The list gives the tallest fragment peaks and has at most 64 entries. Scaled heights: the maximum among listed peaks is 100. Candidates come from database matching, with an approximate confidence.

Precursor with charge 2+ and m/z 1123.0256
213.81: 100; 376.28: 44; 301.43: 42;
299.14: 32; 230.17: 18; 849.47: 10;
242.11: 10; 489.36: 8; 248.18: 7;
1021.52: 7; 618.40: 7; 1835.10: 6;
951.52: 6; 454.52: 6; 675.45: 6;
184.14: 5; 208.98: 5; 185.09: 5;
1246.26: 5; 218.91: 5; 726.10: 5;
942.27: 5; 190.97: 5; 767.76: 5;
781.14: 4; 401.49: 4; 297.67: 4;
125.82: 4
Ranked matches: {"[Acetyl]-AAGGAEGGPGPSAAMGDC[Carbamidomethyl]AEIK[TMT6plex]": "probable, 90%"}
Modified residues: acetylation on the N-terminus, carbamidomethylation on C18 and a TMT 6/10/11-plex tag on K22 | Formula: C89[13C]4H150N25[15N]O34S2 | Precursor mass error: +0.6 ppm | Matched intensity: 38% | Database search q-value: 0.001 | Source protein: Dystrophia myotonica WD repeat-containing protein (Dmwd, Q08274) | Protein's organism: Mus musculus | Stretches of unproven order: A1-A2, A5-M15, G16-D17, C18-A19
Annotation:
b2+: 185.09
tag ion: 230.17
b3+: 242.11
b4+: 299.14
y1+: 376.28
y2+: 489.36
y3+: 618.40
y5+: 849.47
y7+: 1021.52

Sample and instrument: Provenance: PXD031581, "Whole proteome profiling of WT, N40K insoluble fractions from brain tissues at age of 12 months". Taxon: Mus musculus. Sample details: run type: fraction series; material: hippocampus; time: 12 months of age; extract: RIPA-insoluble fraction (8 M urea, 2% SDS); tmt mix: wild type and N40K transgenic; fraction: 15. Proteins were cut into peptides with trypsin. Fragment spectra were generated by HCD and measured on Q Exactive HF.